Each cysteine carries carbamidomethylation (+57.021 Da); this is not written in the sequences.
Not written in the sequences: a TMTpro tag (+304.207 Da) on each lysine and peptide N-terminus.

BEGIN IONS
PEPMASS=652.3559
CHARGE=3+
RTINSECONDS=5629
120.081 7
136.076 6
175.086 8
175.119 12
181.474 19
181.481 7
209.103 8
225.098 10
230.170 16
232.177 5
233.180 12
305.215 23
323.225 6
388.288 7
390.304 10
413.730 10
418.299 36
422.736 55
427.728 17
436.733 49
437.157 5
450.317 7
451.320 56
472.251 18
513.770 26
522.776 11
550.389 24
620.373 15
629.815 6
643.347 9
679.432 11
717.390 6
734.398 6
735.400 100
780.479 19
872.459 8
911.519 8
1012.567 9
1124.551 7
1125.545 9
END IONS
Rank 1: LW[Oxidation]DHATMTEVK - 90%
Elemental formula: C75[13C]14H141N17[15N]4O25S; Calculated monoisotopic mass: 1954.0479 Da; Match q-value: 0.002; Observed mass: 1954.046 Da; Order not shown by the fragments: none
Fragment matches: 735.400 [b3], 451.320 [y1], 436.733 [b4++], 418.299 [b1], 513.770 [b6-H2O++], 550.389 [y2], 305.215 [cleaved tag], 780.479 [y4], 472.251 [b5++], 427.728 [b4-H2O++], 620.373 [b2], 522.776 [b6++], 679.432 [y3], 390.304 [a1], 1012.567 [y6], 911.519 [y5], 209.103 [internal HA], 872.459 [b4], 629.815 [b8-H2O++], 717.390 [b3-H2O]

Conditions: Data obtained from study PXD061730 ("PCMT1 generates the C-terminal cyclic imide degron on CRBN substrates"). Species in the dataset: Homo sapiens and Mus musculus. Recorded for this sample: run type: fraction series; material: hippocampus; tmt channels: wild type and Crbn knockout mice (4 each); fraction: 14. Proteins were proteolysed with trypsin. Instrument used: Orbitrap Eclipse. Fragmentation used: HCD.